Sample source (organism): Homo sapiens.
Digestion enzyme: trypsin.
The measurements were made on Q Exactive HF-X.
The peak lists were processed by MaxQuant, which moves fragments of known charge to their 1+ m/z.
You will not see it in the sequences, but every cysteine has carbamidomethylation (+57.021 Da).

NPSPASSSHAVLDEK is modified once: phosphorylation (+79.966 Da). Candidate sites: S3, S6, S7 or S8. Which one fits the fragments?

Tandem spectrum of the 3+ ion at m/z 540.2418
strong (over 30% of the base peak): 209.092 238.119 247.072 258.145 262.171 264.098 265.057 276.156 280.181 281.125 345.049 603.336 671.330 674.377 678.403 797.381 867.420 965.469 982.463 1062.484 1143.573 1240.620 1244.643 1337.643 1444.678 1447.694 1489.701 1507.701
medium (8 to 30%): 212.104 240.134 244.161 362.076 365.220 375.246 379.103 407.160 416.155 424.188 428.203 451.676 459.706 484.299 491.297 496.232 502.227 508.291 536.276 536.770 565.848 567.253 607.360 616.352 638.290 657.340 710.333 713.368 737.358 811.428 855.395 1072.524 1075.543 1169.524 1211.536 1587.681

Evidence: y(10)^2 at 536.770, y(11) at 1143.573 and y(12) at 1240.620. Fits S3. Does not fit S6. The site that agrees with y(10)^2 at 536.770, y(11) at 1143.573 and y(12) at 1240.620 is S3 and not S7. The fragment evidence, y(10)^2 at 536.770, y(11) at 1143.573 and y(12) at 1240.620, agrees with S3 but not with S8. It sits on S3: NPS(ph)PASSSHAVLDEK.

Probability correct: 0.99
Peak labels: {"258.145": "y(2)-18", "276.156": "y(2)", "1240.620": "y(12)", "674.377": "y(6)", "281.125": "b(3)-98", "1143.573": "y(11)", "603.336": "y(5)", "536.770": "y(10)^2", "212.104": "b(2)", "1072.524": "y(10)", "657.340": "y(6)-17", "379.103": "b(3)", "362.076": "b(3)-17", "567.253": "int PASSSH", "424.188": "b(9)-98^2", "459.706": "b(10)-98^2", "502.227": "y(14)^3", "811.428": "y(7)"}